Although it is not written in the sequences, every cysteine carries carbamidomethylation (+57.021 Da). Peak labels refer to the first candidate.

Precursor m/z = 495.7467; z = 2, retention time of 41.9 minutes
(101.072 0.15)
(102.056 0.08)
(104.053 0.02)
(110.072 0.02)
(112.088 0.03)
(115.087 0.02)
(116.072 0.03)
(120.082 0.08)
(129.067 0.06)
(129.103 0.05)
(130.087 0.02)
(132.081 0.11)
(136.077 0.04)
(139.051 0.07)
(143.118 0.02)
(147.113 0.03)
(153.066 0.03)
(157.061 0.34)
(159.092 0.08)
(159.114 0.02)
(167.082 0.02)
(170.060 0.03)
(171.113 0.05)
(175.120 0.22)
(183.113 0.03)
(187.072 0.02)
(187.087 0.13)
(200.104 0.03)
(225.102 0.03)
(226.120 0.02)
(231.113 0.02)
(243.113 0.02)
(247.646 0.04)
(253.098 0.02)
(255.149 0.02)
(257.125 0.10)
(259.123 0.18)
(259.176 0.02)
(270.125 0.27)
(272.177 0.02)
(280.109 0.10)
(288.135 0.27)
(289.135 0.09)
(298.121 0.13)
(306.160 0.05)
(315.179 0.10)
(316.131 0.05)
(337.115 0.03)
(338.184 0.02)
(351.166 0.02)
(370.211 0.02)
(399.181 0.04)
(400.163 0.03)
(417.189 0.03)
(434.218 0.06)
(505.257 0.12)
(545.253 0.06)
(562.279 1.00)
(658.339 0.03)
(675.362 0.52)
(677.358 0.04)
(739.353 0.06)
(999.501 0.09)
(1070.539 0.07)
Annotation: y1 +R (175.120); y2 +M (306.160); y3 +Q (434.218); y4 +A (505.257); y5 +G (562.279); y6 +I (675.362); y6++ (338.184); b2 +EW (316.131); y2-NH3 (289.135); y3-NH3 (417.189); y5-NH3 (545.253); y6-NH3 (658.339); b2-H2O (298.121); a1 (102.056); a2 (288.135); internal-GA (129.067); internal-IG-CO (143.118); internal-IG (171.113); internal-AQ (200.104); internal-GAQ (257.125); internal-IGAQ (370.211); imm Q (101.072); imm M (104.053); imm R-NH3 (112.088); imm W (159.092)
Sequence: EWIGAQMR
Match confidence: 0.99
Alternative assignments: none
Modifications: none | Theoretical neutral mass: 989.4753 Da | Explained intensity: 59% | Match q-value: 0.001 | From protein: ADP-ribosylglycohydrolase (HMPREF9195_01188, A0AA87NMG5) | Location: 259-266 | Order not shown by the fragments: E1-W2

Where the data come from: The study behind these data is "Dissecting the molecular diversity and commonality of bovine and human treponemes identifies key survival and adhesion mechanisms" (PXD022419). Sample details: organism: Treponema sp. T19; material: cell pellet. Proteins were digested with trypsin. Data acquired on Q Exactive.